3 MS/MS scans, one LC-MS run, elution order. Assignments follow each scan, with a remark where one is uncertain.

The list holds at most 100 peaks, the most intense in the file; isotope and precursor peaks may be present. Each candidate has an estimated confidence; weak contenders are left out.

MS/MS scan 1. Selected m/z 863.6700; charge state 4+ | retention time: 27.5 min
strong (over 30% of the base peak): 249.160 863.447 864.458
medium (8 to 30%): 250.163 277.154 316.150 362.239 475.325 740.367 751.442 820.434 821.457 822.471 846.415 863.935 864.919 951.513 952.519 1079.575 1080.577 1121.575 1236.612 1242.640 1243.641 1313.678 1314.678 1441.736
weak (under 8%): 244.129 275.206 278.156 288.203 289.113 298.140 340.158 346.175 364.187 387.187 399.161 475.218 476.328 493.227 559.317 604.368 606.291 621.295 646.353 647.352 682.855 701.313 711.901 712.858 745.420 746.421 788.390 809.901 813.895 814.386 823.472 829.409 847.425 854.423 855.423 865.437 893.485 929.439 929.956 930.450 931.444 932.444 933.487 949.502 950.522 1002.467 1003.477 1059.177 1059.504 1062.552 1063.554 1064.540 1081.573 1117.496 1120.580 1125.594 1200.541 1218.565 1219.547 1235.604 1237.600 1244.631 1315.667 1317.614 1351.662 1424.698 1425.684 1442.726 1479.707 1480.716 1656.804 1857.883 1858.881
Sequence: YLSEVASGDN(+0.98)KQTTVSNSQQAYQEAFEISKK
Certainty: toss-up
Other contenders: YLSEVASGDNKQ(+0.98)TTVSNSQQAYQEAFEISKK (long shot); YLSEVASGDNKQTTVSNSQQAYQEAFEISKK picked at isotope +1 (long shot); YLSEVASGDNKQTTVSNSQ(+0.98)QAYQEAFEISKK (long shot)
Interpreted peaks (top candidate):
275.206	y2
362.239	y3
475.325	y4
604.368	y5
751.442	y6
822.471	y7
951.513	y8
1079.575	y9
1242.640	y10
1313.678	y11
1441.736	y12
1656.804	y14
1857.883	y16
929.439	y16++
1351.662	y24++
1059.177	y29+++
277.154	b2
364.187	b3
493.227	b4
1062.552	y9-NH3
1424.698	y12-NH3
712.858	y12-NH3++
346.175	b3-H2O
475.218	b4-H2O
249.160	a2
244.129	int. N(+0.98)K
289.113	int. SNS
298.140	int. SEV-H2O
316.150	int. SEV
387.187	int. SEVA
250.163	a2 iso1
278.156	b2 iso1
476.328	y4 iso1
823.472	y7 iso1
952.519	y8 iso1
1059.504	y29+++ iso1
1063.554	y9-NH3 iso1
1080.577	y9 iso1
1081.573	y9 iso2
1243.641	y10 iso1
1314.678	y11 iso1
1858.881	y16 iso1

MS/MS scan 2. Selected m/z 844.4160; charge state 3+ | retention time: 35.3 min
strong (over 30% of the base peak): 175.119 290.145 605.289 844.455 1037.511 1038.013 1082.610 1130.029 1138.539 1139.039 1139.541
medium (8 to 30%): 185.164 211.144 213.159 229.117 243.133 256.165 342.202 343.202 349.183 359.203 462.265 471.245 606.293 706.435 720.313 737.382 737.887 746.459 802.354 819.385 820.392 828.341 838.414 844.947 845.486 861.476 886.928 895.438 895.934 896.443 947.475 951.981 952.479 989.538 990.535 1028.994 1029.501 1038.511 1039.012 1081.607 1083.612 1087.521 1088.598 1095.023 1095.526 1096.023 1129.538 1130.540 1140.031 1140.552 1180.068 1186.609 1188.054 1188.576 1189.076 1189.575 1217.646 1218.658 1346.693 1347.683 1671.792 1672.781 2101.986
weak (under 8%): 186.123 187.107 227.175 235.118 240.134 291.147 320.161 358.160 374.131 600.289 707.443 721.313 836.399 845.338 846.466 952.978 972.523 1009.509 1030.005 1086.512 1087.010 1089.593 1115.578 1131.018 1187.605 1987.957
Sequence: (+43.01)-LVSDGNINSDRIQEKVDSIDDR
Certainty: near certain
Other contenders: -
Interpreted peaks:
175.119	y1
290.145	y2
605.289	y5
720.313	y6
819.385	y7
947.475	y8
737.382	y12++
838.414	y14++
895.438	y15++
951.981	y16++
1037.511	y18++
1095.023	y19++
1138.539	y20++
256.165	b2
802.354	y7-NH3
886.928	y15-NH3++
1028.994	y18-NH3++
1086.512	y19-NH3++
1129.538	y20-H2O++
1130.029	y20-NH3++
187.107	int. VS
229.117	int. ID
374.131	int. SDGN
291.147	y2 iso1
606.293	y5 iso1
721.313	y6 iso1
737.887	y12++ iso1
820.392	y7 iso1
895.934	y15++ iso1
896.443	y15++ iso2
952.479	y16++ iso1
952.978	y16++ iso2
1029.501	y18-NH3++ iso1
1030.005	y18-NH3++ iso2
1038.013	y18++ iso1
1038.511	y18++ iso2
1039.012	y18++ iso3
1087.010	y19-NH3++ iso1
1087.521	y19-NH3++ iso2
1095.526	y19++ iso1
1096.023	y19++ iso2
1130.540	y20-NH3++ iso1
1139.039	y20++ iso1
1139.541	y20++ iso2

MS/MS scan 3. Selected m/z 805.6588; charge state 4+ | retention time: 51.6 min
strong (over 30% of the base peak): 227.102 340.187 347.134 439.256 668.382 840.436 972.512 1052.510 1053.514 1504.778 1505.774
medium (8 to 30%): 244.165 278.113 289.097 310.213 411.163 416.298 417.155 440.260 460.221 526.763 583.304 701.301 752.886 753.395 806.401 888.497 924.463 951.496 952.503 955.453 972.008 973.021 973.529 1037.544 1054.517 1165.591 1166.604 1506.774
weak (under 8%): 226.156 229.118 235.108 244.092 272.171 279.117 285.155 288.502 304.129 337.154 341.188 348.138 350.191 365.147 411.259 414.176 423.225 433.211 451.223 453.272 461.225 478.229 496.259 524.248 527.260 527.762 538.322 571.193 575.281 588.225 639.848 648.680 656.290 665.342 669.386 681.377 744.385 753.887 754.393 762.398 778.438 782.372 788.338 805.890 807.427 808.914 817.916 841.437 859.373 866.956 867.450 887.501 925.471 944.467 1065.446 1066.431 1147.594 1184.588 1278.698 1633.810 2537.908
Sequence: (+43.01)-YASIC(+57.02)QQNGIVPIVEPEILPDGDHDLKR
Certainty: near certain
Other contenders: -
Interpreted peaks:
416.298	y3
668.382	y5
840.436	y7
955.453	y8
1052.510	y9
526.763	y9++
1165.591	y10
583.304	y10++
1278.698	y11
639.848	y11++
1504.778	y13
752.886	y13++
1633.810	y14
866.956	y15++
972.008	y17++
681.377	y18+++
952.503	y25+++
278.113	b2
365.147	b3
478.229	b4
1065.446	b9
1147.594	y10-H2O
744.385	y13-NH3++
808.914	y14-NH3++
347.134	b3-H2O
460.221	b4-H2O
337.154	a3
227.102	int. EP
229.118	int. VE
285.155	int. NGI
289.097	int. C(+57.02)Q
310.213	int. IVP
340.187	int. PEI
417.155	int. C(+57.02)QQ
439.256	int. PIVE
453.272	int. PEIL
279.117	b2 iso1
341.188	int. PEI iso1
348.138	b3-H2O iso1
440.260	int. PIVE iso1
461.225	b4-H2O iso1
527.260	y9++ iso1
527.762	y9++ iso2
669.386	y5 iso1
841.437	y7 iso1
972.512	y17++ iso1
973.021	y17++ iso2
973.529	y17++ iso3
1053.514	y9 iso1
1054.517	y9 iso2
1166.604	y10 iso1
1505.774	y13 iso1
1506.774	y13 iso2

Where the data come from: The sample originates from Homo sapiens. Conditions of this sample: material: lung tissue; clinical group: lung squamous cell carcinoma tumor; method: label-free LC-MS/MS, Q Exactive, basic reversed-phase fractionation; fraction: bRPLC fraction 08. Enzyme used for proteolysis: trypsin. Fragmentation: HCD.